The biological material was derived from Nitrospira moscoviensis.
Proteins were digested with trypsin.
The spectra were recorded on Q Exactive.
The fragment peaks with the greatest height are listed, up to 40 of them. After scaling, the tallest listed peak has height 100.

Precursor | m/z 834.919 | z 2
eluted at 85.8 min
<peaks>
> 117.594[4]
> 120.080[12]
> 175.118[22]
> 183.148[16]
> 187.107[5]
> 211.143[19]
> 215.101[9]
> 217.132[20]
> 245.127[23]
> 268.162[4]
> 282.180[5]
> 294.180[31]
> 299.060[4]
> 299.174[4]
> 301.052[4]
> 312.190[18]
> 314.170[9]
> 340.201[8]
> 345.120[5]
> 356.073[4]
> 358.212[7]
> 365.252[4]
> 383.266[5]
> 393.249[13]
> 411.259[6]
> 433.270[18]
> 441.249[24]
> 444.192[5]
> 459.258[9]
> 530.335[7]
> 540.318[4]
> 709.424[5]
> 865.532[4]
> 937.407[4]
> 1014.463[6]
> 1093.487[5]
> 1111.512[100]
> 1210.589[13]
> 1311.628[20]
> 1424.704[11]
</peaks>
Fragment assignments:
ion	m/z
y1 +R	175.118
y8	1014.463
y9 +P	1111.512
y10 +V	1210.589
y11 +T	1311.628
y12 +L	1424.704
b2 +FP	245.127
b3 +L	358.212
b4 +T	459.258
b3-H2O	340.201
b4-H2O	441.249
b5-H2O	540.318
a2	217.132
int. PL-CO	183.148
int. PL	211.143
int. PLT-H2O	294.180
int. PLT	312.190
int. PLTV	411.259
immonium F	120.080
Peptide: FPLTVPSSFQQFDR [90%]
PTMs: none; Formula: C78H113N19O22; Explained intensity: 74%; Cleavages seen: 6 of 13; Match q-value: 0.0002; From protein: Uncharacterized protein (NITMOv2_2068, A0A0K2GC11)